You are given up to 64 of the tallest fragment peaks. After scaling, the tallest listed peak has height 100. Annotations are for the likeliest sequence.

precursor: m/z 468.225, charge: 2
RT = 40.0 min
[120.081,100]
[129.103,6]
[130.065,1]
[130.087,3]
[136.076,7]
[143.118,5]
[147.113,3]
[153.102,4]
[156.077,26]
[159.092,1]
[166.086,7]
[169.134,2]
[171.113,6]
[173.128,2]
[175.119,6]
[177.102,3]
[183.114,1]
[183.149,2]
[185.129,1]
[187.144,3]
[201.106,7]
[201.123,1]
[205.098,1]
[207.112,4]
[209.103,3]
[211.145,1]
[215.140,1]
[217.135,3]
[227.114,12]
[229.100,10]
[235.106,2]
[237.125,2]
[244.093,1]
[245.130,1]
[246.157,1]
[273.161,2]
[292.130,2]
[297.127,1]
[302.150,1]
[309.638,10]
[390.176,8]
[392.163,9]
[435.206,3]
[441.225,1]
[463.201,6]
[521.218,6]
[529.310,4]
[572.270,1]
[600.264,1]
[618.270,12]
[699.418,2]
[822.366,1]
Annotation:
120.081	F immonium
136.076	Y immonium
143.118	a2
153.102	b2-H2O
156.077	y1
171.113	b2
177.102	internal GF-CO
201.106	internal PM-CO
205.098	internal GF
207.112	internal YA-CO
209.103	y2-H2O
217.135	internal FP-CO
227.114	y2
229.100	internal PM
235.106	internal YA
245.130	internal FP
302.150	internal GFP
309.638	y5++
390.176	y3
392.163	internal PMY
463.201	internal PMYA
521.218	y4
618.270	y5
822.366	y7
Candidates:
#1 LGFPMYAH (prob. 0.99)
Mods: none
Formula: C45H62N10O10S
Bond coverage: 7 of 7
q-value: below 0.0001
From protein: Glycine N-acyltransferase-like protein Keg1 (Keg1, Q9DCY0)
Position in protein: 256-263
Observed mass: 934.435 Da
Stretches of unproven order: none

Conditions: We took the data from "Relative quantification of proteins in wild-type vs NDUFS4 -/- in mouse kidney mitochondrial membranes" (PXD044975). Source species: Mus musculus. Conditions of this sample: material: kidney mitochondrial membranes; genotype: wild type; health: healthy; time: age 4-5 weeks. Proteins were digested with trypsin. How were the spectra acquired? On Q Exactive HF, using HCD.